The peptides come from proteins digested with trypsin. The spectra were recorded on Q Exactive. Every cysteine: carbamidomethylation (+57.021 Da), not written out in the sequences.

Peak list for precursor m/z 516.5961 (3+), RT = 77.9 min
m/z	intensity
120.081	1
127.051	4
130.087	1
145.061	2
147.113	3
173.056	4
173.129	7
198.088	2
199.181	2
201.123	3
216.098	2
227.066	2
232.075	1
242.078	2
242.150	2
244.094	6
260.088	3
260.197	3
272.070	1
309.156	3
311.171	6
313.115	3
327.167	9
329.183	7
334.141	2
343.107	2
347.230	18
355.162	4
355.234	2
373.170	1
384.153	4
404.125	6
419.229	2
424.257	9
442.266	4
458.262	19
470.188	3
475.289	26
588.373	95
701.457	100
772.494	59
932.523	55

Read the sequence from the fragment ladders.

Charge 3+ and m/z 516.5961 put the neutral mass of the precursor at 1546.766 Da.

y series (read from the C-terminus; start 19.018, water plus a proton):
y1 147.113: +128.095 = K
y2 260.197: +113.084 = L/I
y3 347.230: +87.033 = S
y4 475.289: +128.059 = Q
y5 588.373: +113.084 = L/I
y6 701.457: +113.084 = L/I
y7 772.494: +71.037 = A
y8 932.523: +160.029 = C(+57.02)
What remains between the final y ion and the whole peptide (MH+)? 615.25 = an open gap

b series, read from the N-terminus, starting from a proton (1.007):
b2 173.056: +172.049 = tentatively D + G, order unknown
b3 260.088: +87.032 = S
b4 373.170: +113.082 = L/I

Between the cleavages of b 373.170 and y 932.523, by the precursor mass: 243.09 = tentatively D + Q, or E + N, or G + W, order unknown

Putting the steps together: <172.049>SL<243.09>CALLQSLK. This is not a full sequence. Leu and Ile weigh the same, so both are written L.

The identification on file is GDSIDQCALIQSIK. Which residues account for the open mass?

GD weighs 172.048, for the gap of 172.049.
DQ weighs 243.086, for the gap of 243.09.
Its calculated mass is 1546.766 Da, and the precursor gives 1546.766.

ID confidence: 99%
Explained peaks: 701.457 y6, 588.373 y5, 772.494 y7, 932.523 y8, 475.289 y4, 458.262 y4-17, 347.230 y3, 173.129 SI-28 internal, 329.183 IQS internal, 311.171 IQS-18 internal, 244.094 DQ internal, 404.125 DQC internal, 355.162 b4-18, 173.056 b2, 442.266 LIQS internal, 470.188 b5-18, 260.088 b3, 260.197 y2, 147.113 y1, 201.123 SI internal, 242.078 b3-18, 242.150 IQ internal, 216.098 QS internal, 198.088 QS-18 internal, 355.234 LIQ internal, 145.061 a2, 373.170 b4, 130.087 y1-17, 232.075 CA internal